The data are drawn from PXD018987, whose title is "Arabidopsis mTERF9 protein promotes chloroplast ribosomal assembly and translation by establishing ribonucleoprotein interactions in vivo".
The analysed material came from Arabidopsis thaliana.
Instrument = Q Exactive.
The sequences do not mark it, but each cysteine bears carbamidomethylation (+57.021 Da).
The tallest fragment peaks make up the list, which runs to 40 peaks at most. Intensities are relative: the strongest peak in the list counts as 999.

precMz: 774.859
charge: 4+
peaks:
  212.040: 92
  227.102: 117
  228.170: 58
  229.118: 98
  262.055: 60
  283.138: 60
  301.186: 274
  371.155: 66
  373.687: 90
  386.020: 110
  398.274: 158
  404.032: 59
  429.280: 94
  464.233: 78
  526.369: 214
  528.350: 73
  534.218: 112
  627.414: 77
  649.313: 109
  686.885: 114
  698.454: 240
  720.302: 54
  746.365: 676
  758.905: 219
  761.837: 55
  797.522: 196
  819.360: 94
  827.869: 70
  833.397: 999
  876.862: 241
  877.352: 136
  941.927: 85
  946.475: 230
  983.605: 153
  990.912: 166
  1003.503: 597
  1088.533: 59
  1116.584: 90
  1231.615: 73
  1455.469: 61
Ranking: unidentified
Measured neutral mass: 3095.407 Da